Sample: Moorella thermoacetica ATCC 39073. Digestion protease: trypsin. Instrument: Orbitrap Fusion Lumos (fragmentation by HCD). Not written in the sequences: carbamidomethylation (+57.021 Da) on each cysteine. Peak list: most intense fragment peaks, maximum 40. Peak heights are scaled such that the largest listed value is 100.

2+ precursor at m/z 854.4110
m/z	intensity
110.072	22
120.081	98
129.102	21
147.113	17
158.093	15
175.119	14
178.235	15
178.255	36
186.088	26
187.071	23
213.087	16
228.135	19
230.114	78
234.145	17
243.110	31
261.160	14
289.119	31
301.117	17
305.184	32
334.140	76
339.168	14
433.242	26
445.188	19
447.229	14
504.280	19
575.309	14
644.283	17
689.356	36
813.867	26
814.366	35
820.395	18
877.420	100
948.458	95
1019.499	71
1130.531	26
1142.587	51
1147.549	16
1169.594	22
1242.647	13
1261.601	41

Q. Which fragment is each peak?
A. y1 (147.11), y2 (234.15), y3 (305.18), y4 (433.24), y5 (504.28), y6 (575.31), y7 (689.36), y8 (820.40), y9 (877.42), y10 (948.46), y11 (1019.50), y12 (1147.55), y13 (1261.60), b2 (187.07), b3 (334.14), b4 (447.23), y1-H2O (129.10), y12-NH3 (1130.53), b8-NH3 (814.37), internal NA-CO (158.09), internal NA (186.09), internal LN (228.14), internal NQ (243.11), internal FL (261.16), imm(F) (120.08)

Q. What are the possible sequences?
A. DAFLNQAAGMNAAQASK, near certain

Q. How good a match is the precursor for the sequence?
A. From the calculated m/z, 854.4096, an error of +1.7 ppm follows.